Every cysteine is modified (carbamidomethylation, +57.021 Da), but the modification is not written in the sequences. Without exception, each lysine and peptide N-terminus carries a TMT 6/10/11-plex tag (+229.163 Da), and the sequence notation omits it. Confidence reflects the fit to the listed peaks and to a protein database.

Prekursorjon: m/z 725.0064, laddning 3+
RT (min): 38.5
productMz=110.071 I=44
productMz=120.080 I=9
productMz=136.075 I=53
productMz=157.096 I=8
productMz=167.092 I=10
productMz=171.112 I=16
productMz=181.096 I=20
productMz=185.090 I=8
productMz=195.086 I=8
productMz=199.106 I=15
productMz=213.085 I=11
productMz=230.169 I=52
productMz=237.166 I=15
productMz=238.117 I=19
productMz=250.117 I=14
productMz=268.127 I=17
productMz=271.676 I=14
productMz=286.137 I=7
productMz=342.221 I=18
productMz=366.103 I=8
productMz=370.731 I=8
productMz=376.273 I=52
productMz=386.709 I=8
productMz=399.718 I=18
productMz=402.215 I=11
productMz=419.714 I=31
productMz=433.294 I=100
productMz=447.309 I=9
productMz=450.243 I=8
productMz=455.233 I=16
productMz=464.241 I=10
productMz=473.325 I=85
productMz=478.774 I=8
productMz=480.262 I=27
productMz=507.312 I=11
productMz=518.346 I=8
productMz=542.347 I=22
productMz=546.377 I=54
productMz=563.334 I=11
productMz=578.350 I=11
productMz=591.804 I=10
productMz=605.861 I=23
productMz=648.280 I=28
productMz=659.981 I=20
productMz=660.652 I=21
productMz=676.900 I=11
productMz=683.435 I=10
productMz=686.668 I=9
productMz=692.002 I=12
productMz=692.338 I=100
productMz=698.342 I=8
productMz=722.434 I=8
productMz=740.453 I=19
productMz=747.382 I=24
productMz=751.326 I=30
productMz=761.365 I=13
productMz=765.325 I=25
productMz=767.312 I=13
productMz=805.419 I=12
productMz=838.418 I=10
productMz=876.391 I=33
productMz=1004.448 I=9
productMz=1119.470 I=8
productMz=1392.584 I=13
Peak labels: 376.273 y1 | 433.294 y2 | 546.377 y3 | 683.435 y4 | 342.221 y4 2+ | 740.453 y5 | 370.731 y5 2+ | 402.215 b2 | 648.280 b4 | 761.365 b5 | 876.391 b6 | 1004.448 b7 | 1119.470 b8 | 478.774 y7-H3PO4 2+ | 1392.584 b11-H3PO4 | 765.325 b12-H3PO4 2+ | 692.338 prec-H3PO4 3+ | 167.092 GH-CO internal | 171.112 IG internal | 195.086 GH internal | 455.233 FGHI internal | 110.071 imm H | 120.080 imm F | 230.169 whole tag
Top hit: GDMDLDQDS[+79.9663]FGHIGK [almost certain]
Theoretical neutral mass: 2171.9964 Da
Explained intensity: 49%
Bonds covered: 11 of 14
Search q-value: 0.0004
Protein's organism: Danio rerio
Order taken from the database: G1-D2, M3-D4, S9-F10

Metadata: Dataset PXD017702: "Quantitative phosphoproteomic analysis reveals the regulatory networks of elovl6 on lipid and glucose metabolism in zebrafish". This sample is of Danio rerio origin. Recorded for this sample: material: liver; extract: IMAC phosphopeptide enrichment; tmt mix: wild type and elovl6 knockout livers. Digested with trypsin. Precursors were fragmented using HCD; instrument: Q Exactive Plus.